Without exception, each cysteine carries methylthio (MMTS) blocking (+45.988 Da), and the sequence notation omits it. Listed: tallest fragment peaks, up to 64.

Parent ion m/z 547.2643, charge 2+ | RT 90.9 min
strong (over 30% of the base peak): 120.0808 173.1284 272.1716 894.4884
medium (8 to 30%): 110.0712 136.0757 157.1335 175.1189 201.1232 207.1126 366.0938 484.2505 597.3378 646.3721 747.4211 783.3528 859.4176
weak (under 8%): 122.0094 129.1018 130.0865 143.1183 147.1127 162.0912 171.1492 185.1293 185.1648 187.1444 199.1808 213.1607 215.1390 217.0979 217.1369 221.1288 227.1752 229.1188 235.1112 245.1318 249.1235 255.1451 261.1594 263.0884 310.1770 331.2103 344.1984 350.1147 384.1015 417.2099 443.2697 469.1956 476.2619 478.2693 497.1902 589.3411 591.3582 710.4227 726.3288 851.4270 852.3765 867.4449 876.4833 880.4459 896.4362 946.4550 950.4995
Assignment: FSCLLPDPR
Confidence in the match: 99%
Mods: only the fixed ones
Elemental formula: C48H76N12O13S2
Matched intensity: 46%
Bond coverage: 7 of 8
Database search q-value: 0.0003
Observed mass: 1092.514 Da
Order not shown by the fragments: P6-D7
Fragment annotation:
120.0808	imm(F)
175.1189	y_1
199.1808	int. LL-CO
207.1126	a_2
217.0979	b_2-H2O
227.1752	int. LL
235.1112	b_2
255.1451	y_2-NH3
263.0884	int. CL
272.1716	y_2
366.0938	b_3-H2O
384.1015	b_3
469.1956	a_4
484.2505	y_4
497.1902	b_4
597.3378	y_5
710.4227	y_6
859.4176	y_7
946.4550	y_8

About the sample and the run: The sample was obtained from Rattus norvegicus. Sample conditions: strain: BXH6 recombinant inbred; material: liver; genotype: wild type. Digestion protease: trypsin. The instrument in this experiment was Orbitrap Exploris 480; ions were fragmented by HCD.